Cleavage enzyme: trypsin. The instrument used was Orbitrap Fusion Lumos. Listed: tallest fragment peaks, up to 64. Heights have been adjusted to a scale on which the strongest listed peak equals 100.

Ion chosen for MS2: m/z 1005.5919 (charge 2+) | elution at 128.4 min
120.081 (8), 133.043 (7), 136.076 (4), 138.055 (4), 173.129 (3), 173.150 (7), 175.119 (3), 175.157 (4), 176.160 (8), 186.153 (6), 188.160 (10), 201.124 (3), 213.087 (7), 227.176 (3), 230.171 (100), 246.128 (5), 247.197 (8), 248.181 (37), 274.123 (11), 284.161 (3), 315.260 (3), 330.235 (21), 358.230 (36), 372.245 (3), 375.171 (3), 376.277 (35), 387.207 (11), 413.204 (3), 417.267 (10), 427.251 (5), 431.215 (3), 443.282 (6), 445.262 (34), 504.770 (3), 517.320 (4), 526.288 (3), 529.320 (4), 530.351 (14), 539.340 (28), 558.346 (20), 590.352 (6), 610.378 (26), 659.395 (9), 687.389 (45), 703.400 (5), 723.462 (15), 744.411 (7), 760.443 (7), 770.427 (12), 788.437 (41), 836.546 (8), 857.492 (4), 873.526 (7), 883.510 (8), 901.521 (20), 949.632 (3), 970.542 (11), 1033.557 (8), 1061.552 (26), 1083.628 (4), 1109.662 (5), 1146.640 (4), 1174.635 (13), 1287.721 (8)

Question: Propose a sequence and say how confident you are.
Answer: [TMT6plex]-QSLETIC[Carbamidomethyl]LLLAYK[TMT6plex]
Est. probability: 0.99

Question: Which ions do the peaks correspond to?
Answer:
| m/z | ion |
|---|---|
| 376.28 | y1 |
| 539.34 | y2 |
| 610.38 | y3 |
| 723.46 | y4 |
| 836.55 | y5 |
| 949.63 | y6 |
| 1109.66 | y7 |
| 358.23 | b1 |
| 445.26 | b2 |
| 558.35 | b3 |
| 687.39 | b4 |
| 788.44 | b5 |
| 901.52 | b6 |
| 1061.55 | b7 |
| 1174.64 | b8 |
| 1287.72 | b9 |
| 427.25 | b2-H2O |
| 770.43 | b5-H2O |
| 883.51 | b6-H2O |
| 330.24 | a1 |
| 417.27 | a2 |
| 530.35 | a3 |
| 659.40 | a4 |
| 760.44 | a5 |
| 873.53 | a6 |
| 1033.56 | a7 |
| 1146.64 | a8 |
| 173.13 | internal SL-CO |
| 201.12 | internal SL |
| 227.18 | internal LL |
| 246.13 | internal IC[Carbamidomethyl]-CO |
| 274.12 | internal IC[Carbamidomethyl] |
| 375.17 | internal TIC[Carbamidomethyl] |
| 387.21 | internal IC[Carbamidomethyl]L |
| 431.22 | internal SLET |
| 133.04 | C(cam) immonium |
| 136.08 | Y immonium |
| 230.17 | whole tag |

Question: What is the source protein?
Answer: Serine/threonine-protein phosphatase PP1-alpha catalytic subunit (Ppp1ca, P62137), residues 99 to 111 (shared; other genes: 2).

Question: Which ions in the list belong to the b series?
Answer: b1, b2, b3, b4, b5, b6, b7, b8 and b9.

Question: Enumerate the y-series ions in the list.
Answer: y1, y2, y3, y4, y5, y6 and y7.